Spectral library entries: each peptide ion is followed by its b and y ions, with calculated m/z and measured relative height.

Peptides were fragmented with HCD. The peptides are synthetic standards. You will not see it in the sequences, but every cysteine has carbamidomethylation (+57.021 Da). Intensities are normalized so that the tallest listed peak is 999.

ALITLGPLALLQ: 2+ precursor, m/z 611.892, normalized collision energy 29
147.076 999 y1
185.128 589 b2
260.160 589 y2
298.213 230 b3
399.260 350 b4
512.344 150 b5
666.419 260 b7
779.503 320 b8
850.540 529 b9
963.624 350 b10
1076.708 140 b11

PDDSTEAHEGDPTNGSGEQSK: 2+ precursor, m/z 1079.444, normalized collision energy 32
147.113 30 y1
234.145 150 y2
328.114 210 b3
362.203 130 y3
415.146 90 b4
548.267 140 y5
635.299 100 y6
645.236 100 b6
692.321 360 y7
716.273 170 b7
721.811 80 y14 2+
806.364 120 y8
853.332 310 b8
915.890 70 y18 2+
973.404 130 y19 2+
982.375 290 b9
1004.464 939 y10
1039.396 60 b10
1154.423 999 b11
1176.513 250 y12
1305.555 90 y13
1352.524 80 b13
1442.614 200 y14
1513.651 120 y15

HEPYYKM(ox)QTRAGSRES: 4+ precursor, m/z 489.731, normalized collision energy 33
267.109 999 b2
364.162 22 b3
381.696 43 y7 2+
422.879 109 y11 3+
432.220 109 y8 2+
477.233 87 y12 3+
478.226 22 y4
496.249 434 y9 2+
527.225 456 b4
531.588 65 y13 3+
535.247 109 y5
563.939 543 y14 3+
569.767 803 y10 2+
606.284 87 y6
606.953 22 y15 3+
633.815 434 y11 2+
690.288 195 b5
715.346 239 y12 2+
796.878 87 y13 2+
818.383 43 b6

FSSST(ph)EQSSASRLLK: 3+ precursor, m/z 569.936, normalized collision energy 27
147.113 190 y1
235.108 430 b2
260.197 40 y2
431.261 40 y8 2+
495.291 100 y9 2+
559.812 170 y10 2+
616.414 50 y5
650.319 30 y11 2+
687.451 70 y6
693.835 110 y12 2+
737.351 999 y13 2+
774.483 90 y7
780.867 979 y14 2+
861.515 160 y8
989.574 80 y9
1118.616 30 y10

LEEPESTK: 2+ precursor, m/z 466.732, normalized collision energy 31
147.113 80 y1
243.134 809 b2
248.160 100 y2
281.148 70 y5 2+
335.193 330 y3
372.177 80 b3
464.235 90 y4
561.288 999 y5
690.330 480 y6
819.373 350 y7

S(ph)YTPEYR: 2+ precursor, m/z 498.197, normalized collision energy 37
175.119 390 y1
282.642 210 y4 2+
331.069 60 b2
338.182 639 y2
432.117 30 b3
467.225 400 y3
564.278 999 y4
665.325 140 y5

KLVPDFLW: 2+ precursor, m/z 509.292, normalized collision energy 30
205.097 999 y1
242.186 30 b2
318.181 160 y2
341.255 470 b3
438.307 70 b4
553.334 180 b5
677.329 150 y5
700.403 679 b6
813.487 789 b7

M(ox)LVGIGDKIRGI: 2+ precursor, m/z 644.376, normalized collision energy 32
261.127 559 b2
345.224 90 y3
360.195 549 b3
379.730 50 y7 2+
417.217 110 b4
436.272 50 y8 2+
458.309 70 y4
464.782 220 y9 2+
514.317 380 y10 2+
530.301 20 b5
550.318 20 b10 2+
570.859 60 y11 2+
586.404 320 y5
701.430 80 y6
758.452 669 y7
871.536 150 y8
928.557 999 y9
1027.626 509 y10
1140.710 50 y11